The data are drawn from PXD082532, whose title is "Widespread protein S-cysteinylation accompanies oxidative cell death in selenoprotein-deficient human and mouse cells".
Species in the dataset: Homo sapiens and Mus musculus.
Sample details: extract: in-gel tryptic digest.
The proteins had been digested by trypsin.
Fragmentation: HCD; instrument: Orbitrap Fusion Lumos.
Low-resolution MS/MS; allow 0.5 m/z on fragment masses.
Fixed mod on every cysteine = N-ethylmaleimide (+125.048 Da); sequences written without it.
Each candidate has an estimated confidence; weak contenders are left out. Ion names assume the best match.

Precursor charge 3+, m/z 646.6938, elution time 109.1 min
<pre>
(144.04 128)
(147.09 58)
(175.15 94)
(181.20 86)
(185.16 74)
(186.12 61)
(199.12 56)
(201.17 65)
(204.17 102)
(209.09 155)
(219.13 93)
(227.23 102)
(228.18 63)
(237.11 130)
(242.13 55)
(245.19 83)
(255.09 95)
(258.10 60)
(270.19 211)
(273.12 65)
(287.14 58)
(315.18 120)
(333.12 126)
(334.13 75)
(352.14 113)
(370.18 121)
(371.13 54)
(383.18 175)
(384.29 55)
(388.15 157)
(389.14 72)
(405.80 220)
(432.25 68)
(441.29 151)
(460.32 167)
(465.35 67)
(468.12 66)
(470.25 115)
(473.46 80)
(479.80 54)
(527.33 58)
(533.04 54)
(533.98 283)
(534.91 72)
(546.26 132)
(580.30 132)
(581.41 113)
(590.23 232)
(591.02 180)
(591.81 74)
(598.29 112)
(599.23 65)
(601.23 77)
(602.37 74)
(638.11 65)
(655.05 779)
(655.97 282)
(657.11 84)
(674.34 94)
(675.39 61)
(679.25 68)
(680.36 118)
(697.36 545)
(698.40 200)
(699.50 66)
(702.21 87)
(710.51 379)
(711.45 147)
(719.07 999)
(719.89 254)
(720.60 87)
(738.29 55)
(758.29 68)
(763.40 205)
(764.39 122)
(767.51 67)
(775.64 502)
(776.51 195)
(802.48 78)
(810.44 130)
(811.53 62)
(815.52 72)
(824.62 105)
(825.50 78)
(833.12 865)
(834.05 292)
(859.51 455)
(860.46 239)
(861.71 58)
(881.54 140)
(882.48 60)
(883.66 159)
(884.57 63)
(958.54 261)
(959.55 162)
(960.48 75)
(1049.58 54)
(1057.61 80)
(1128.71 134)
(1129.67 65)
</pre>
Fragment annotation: 147.09 y1; 204.17 y2; 242.13 a2; 270.19 b2; 315.18 y3-H2O; 333.12 y3; 383.18 b3; 384.29 b3 isotope; 432.25 y4; 470.25 b4; 479.80 y9++; 546.26 y5; 580.30 b5-H2O; 598.29 b5; 674.34 y6; 680.36 b6-NH3; 697.36 b6 or b13++; 802.48 y7; 810.44 b7; 811.53 b7 isotope; 859.51 y8; 860.46 y8 isotope; 881.54 b8; 882.48 b8 isotope; 958.54 y9; 959.55 y9 isotope; 1057.61 y10; 1128.71 y11; 1129.67 y11 isotope
First choice: [Acetyl]-INISQVIAVVGQQNVEGK - 85%
Formula: C84H144N24O28
Calculated monoisotopic mass: 1937.0582 Da
Mass error: +0.7 ppm
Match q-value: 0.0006
Order not shown by the fragments: I1-N2, V6-I7